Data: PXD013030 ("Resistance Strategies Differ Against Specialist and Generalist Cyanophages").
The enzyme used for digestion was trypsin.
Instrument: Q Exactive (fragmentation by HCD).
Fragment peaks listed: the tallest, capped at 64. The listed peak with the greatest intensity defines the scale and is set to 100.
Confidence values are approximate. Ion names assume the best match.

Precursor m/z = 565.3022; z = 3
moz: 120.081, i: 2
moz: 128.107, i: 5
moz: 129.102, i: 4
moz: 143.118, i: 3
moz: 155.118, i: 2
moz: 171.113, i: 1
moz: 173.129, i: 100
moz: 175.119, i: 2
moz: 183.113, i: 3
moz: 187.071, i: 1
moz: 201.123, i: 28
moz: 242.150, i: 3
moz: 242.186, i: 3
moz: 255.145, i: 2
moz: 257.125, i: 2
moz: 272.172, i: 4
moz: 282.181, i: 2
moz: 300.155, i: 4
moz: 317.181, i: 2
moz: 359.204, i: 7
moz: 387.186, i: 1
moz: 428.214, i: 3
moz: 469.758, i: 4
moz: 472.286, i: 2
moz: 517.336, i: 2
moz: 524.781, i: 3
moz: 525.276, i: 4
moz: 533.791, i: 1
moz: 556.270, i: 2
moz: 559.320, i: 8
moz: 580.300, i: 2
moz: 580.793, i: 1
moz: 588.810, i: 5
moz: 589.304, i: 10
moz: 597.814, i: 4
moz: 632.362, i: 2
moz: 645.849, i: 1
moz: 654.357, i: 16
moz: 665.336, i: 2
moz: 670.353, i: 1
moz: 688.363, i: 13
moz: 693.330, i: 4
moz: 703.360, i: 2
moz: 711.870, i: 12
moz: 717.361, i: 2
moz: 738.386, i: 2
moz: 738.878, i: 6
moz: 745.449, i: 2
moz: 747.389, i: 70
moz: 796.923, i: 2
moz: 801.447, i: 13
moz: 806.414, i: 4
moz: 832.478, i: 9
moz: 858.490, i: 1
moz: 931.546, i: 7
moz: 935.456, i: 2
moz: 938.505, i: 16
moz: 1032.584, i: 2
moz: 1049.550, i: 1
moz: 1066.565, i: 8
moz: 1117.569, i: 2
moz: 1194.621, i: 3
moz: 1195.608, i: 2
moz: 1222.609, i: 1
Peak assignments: 175.12 is y1, 272.17 is y2, 359.20 is y3, 472.29 is y4, 559.32 is y5, 688.36 is y6, 801.45 is y7, 938.51 is y8, 469.76 is y8²⁺, 1066.57 is y9, 533.79 is y9²⁺, 1194.62 is y10, 597.81 is y10²⁺, 654.36 is y11²⁺, 747.39 is y13²⁺, 796.92 is y14²⁺, 201.12 is b2, 387.19 is b4, 1222.61 is b11, 711.87 is b13²⁺, 255.15 is y2-NH3, 670.35 is y6-H2O, 524.78 is y9-H2O²⁺, 525.28 is y9-NH3²⁺, 588.81 is y10-H2O²⁺, 589.30 is y10-NH3²⁺, 645.85 is y11-NH3²⁺, 738.88 is y13-NH3²⁺, 183.11 is b2-H2O, 1117.57 is b10-H2O, 173.13 is a2, 143.12 is internal VA-CO, 171.11 is internal VA, 187.07 is internal AD, 242.15 is internal IQ, 257.13 is internal QQ, 300.16 is internal ADI, 428.21 is internal ADIQ
Leading candidate: TVADIQQHLESLSPR
Reliability: 0.99
Chemical formula: C72H120N22O25; Monoisotopic mass: 1692.8795 Da; Share of listed intensity explained: 84%; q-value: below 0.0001; Precursor neutral mass: 1692.885 Da